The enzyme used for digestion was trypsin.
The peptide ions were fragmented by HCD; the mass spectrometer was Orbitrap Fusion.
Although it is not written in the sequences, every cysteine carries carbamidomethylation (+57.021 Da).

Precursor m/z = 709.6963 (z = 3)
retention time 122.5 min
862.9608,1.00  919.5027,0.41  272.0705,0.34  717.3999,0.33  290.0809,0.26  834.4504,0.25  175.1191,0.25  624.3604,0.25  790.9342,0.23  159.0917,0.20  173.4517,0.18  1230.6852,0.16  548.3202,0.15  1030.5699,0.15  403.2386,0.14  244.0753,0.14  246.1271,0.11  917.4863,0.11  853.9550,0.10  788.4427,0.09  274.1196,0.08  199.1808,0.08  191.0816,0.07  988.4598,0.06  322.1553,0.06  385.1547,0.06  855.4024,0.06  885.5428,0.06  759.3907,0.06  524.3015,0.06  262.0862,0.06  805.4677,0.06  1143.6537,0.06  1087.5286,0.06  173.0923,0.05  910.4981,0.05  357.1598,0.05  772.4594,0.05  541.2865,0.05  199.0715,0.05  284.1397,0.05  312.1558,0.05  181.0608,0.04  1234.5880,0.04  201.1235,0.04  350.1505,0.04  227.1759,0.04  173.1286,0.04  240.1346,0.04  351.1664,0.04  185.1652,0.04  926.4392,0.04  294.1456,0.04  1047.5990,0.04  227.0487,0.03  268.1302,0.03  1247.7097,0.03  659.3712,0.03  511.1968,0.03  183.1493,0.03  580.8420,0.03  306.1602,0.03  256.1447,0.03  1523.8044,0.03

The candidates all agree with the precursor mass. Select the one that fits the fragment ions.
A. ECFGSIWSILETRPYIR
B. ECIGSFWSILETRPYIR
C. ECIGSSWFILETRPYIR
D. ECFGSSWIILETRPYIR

Candidate B.

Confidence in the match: 0.99
Peak labels:
- 159.0917: immonium W
- 173.1286: int. SI-CO
- 175.1191: y1+
- 199.1808: int. IL-CO
- 201.1235: int. SI
- 227.1759: int. IL
- 262.0862: a2+
- 272.0705: b2-H2O+
- 274.1196: int. WS
- 290.0809: b2+
- 385.1547: b3-H2O+
- 403.2386: y6++
- 524.3015: y8++
- 548.3202: y4+
- 580.8420: y9++
- 624.3604: y10++
- 717.3999: y11++
- 788.4427: y6-NH3+
- 790.9342: y12++
- 805.4677: y6+
- 834.4504: y13++
- 853.9550: y14-H2O++
- 862.9608: y14++
- 910.4981: y15-H2O++
- 917.4863: y7-NH3+
- 919.5027: y15++
- 1030.5699: y8-NH3+
- 1047.5990: y8+
- 1143.6537: y9-NH3+
- 1230.6852: y10-NH3+
- 1247.7097: y10+